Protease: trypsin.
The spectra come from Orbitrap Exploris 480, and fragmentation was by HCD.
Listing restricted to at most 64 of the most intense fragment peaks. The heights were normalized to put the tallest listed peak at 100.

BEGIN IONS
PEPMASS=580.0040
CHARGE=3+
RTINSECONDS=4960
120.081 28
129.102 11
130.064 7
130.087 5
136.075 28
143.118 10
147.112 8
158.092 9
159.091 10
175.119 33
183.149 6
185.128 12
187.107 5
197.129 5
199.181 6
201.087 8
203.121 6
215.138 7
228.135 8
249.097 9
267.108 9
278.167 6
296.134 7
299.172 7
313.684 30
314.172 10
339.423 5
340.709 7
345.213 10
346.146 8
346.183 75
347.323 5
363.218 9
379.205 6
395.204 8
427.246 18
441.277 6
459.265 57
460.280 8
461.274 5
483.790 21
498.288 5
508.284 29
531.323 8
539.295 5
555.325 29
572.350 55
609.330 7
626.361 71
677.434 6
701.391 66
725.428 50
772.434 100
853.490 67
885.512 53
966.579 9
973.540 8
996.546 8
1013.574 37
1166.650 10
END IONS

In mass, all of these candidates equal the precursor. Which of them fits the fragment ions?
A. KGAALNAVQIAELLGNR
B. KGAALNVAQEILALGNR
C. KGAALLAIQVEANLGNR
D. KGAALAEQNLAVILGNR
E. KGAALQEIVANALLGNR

Selected: A, KGAALNAVQIAELLGNR.

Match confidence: 99%
Matched peaks: y(1) 175.119 | y(3) 346.183 | y(4) 459.265 | y(5) 572.350 | y(6) 701.391 | y(7) 772.434 | y(8) 885.512 | y(9) 1013.574 | b(5) 441.277 | b(6) 555.325 | b(6)²⁺ 278.167 | b(7) 626.361 | b(7)²⁺ 313.684 | b(8) 725.428 | b(8)²⁺ 363.218 | b(9) 853.490 | b(9)²⁺ 427.246 | b(10) 966.579 | b(10)²⁺ 483.790 | b(12) 1166.650 | y(1)-NH3 158.092 | y(9)-NH3 996.546 | y(9)-H2O²⁺ 498.288 | b(3)-H2O²⁺ 120.081 | b(7)-NH3 609.330 | internal AL 185.128 | internal AE 201.087 | internal LN 228.135 | internal ALN 299.172 | internal IAE 314.172